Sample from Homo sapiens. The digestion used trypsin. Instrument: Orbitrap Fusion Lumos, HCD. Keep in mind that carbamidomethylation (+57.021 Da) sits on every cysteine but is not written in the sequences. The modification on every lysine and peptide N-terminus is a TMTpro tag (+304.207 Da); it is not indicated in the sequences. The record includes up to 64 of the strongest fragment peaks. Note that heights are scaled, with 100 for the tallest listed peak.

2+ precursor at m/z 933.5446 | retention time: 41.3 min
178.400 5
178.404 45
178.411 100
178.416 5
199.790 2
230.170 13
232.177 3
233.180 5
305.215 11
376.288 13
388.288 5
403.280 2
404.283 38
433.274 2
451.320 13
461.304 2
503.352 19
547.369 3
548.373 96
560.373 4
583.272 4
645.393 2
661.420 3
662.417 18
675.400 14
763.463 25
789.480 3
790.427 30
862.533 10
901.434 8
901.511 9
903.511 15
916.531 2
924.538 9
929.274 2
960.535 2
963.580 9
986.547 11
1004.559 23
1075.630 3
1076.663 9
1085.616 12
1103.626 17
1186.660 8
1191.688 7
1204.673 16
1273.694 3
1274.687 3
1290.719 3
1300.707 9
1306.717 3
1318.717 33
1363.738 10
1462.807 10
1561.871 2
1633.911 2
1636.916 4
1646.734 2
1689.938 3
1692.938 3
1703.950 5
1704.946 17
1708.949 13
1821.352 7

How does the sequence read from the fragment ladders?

The 2+ precursor ion, m/z 933.5446, has neutral mass 1865.075 Da.

In the y series, reading runs from the C-terminus and begins at water plus a proton (19.018):
y1 451.320: +432.302 = K(+304.21)
y2 548.373: +97.053 = P
y3 662.417: +114.044 = N
y4 763.463: +101.046 = T
y5 862.533: +99.070 = V
y6 963.580: +101.047 = T
y7 1076.663: +113.083 = L/I
y8 1191.688: +115.025 = D
y9 1306.717: +115.029 = D
y10 1363.738: +57.021 = G
y11 1462.807: +99.069 = V
End of the y ladder to MH+: 403.27 = V with the terminal +304.21

b ions read from the N-terminal end; the starting point is a proton (1.007):
b1 404.283: +403.276 = V with the terminal +304.21
b2 503.352: +99.069 = V
b3 560.373: +57.021 = G
b4 675.400: +115.027 = D
b5 790.427: +115.027 = D
b6 903.511: +113.084 = L/I
b7 1004.559: +101.048 = T
b8 1103.626: +99.067 = V
b9 1204.673: +101.047 = T
b10 1318.717: +114.044 = N
From the last b ion to the whole peptide (MH+ - H2O): 529.35 = a gap that may be K(+304.21) + P (this step gives no order)

The sequence assigned to this spectrum is VVGDDLTVTNPK, and its computed mass is 1865.076 Da. The masses do not tell L from I, so that choice is not read from the ladders.

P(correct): 99%
Annotation: 305.215 (tag ion); 376.288 (a1); 404.283 (b1); 451.320 (y1); 503.352 (b2); 548.373 (y2); 560.373 (b3); 645.393 (y3-NH3); 662.417 (y3); 675.400 (b4); 763.463 (y4); 790.427 (b5); 862.533 (y5); 903.511 (b6); 924.538 (precursor-H2O^2+); 963.580 (y6); 986.547 (b7-H2O); 1004.559 (b7); 1075.630 (a8); 1076.663 (y7); 1085.616 (b8-H2O); 1103.626 (b8); 1186.660 (b9-H2O); 1191.688 (y8); 1204.673 (b9); 1290.719 (a10); 1300.707 (b10-H2O); 1306.717 (y9); 1318.717 (b10); 1363.738 (y10); 1462.807 (y11)